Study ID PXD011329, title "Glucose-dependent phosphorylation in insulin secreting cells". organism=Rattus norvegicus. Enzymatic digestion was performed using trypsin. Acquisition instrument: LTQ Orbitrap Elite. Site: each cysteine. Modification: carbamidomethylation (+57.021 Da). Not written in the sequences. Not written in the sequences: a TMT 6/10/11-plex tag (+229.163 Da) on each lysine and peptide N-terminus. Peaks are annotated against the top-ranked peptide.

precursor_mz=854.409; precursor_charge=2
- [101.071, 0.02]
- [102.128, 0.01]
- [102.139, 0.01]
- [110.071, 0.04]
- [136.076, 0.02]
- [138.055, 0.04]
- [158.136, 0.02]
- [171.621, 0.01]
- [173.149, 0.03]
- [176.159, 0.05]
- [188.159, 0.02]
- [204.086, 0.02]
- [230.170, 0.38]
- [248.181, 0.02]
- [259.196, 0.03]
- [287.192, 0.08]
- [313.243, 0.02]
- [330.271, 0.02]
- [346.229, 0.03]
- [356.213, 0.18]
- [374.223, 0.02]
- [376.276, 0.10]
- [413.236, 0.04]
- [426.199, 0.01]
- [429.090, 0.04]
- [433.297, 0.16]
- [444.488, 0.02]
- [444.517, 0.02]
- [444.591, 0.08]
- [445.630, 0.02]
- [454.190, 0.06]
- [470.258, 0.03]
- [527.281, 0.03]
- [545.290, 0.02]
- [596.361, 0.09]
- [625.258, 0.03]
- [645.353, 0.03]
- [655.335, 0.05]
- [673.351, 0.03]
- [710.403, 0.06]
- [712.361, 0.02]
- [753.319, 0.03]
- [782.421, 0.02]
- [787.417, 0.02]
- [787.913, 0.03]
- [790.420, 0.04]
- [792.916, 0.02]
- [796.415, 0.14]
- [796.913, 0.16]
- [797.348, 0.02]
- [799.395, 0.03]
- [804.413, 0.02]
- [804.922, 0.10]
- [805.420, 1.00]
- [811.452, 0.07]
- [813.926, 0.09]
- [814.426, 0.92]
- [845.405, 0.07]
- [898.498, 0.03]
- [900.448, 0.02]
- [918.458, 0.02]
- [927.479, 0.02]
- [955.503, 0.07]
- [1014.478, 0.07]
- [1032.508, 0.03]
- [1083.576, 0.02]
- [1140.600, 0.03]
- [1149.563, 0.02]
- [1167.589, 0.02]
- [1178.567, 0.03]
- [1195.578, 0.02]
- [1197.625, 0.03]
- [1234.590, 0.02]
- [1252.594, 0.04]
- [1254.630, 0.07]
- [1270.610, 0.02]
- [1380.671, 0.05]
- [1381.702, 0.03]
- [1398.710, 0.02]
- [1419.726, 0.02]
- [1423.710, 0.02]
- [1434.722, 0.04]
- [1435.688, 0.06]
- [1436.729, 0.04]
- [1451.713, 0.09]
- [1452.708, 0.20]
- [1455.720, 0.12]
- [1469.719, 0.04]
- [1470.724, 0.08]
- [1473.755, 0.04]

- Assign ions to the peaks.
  {"Imm-Q": 101.07, "Imm-Y": 136.08, "intact tag": 230.17, "a1": 259.20, "b1": 287.19, "b2-98": 356.21, "y1": 376.28, "b3-98": 413.24, "a2": 426.20, "y2": 433.30, "b2": 454.19, "b4-98": 470.26, "b5-98": 527.28, "y3": 596.36, "b5": 625.26, "b6-98": 655.34, "y4": 710.40, "b7-98": 712.36, "b6": 753.32, "b8-98": 799.40, "prec-98^2+": 805.42, "y5": 811.45, "prec-18^2+": 845.41, "b9-98": 900.45, "y7": 955.50, "b10-98": 1014.48, "y8": 1083.58, "y11": 1254.63}

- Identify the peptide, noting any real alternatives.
  GS(+79.97)GGGQGSTNYGK, probability 99%

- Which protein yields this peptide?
  Heterogeneous nuclear ribonucleoprotein A/B (pRM10, Q9Z0U8), residues 272 to 284; the same sequence is also encoded elsewhere (other genes: 2).